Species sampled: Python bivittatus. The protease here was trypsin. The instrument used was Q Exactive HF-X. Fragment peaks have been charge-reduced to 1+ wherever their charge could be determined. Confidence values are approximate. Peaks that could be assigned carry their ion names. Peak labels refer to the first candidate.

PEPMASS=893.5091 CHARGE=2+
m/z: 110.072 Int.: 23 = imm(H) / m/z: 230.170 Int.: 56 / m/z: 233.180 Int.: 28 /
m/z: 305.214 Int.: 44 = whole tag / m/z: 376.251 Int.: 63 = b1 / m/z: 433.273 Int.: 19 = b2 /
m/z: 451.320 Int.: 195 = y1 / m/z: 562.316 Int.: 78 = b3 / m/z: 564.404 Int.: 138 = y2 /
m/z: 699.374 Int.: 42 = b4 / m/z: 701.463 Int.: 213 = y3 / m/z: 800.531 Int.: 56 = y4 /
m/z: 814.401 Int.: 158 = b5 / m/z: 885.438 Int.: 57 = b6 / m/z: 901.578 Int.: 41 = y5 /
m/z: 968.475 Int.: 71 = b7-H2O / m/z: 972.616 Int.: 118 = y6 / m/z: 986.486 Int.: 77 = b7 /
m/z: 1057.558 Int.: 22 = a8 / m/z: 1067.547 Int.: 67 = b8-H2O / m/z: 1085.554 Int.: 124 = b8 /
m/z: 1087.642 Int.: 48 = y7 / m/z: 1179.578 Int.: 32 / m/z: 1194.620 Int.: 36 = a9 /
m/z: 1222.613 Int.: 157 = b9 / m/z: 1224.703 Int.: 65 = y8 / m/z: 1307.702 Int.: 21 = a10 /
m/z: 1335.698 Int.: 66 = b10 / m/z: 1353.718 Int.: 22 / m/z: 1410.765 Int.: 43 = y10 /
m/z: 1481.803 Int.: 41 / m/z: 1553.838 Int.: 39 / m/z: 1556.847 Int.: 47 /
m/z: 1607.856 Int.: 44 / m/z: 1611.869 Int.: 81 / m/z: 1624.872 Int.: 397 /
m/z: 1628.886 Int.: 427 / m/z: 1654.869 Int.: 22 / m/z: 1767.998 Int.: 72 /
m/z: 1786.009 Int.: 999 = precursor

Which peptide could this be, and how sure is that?
(tmtpro)-AGEHDATVHLK(tmtpro)
Reliability: very high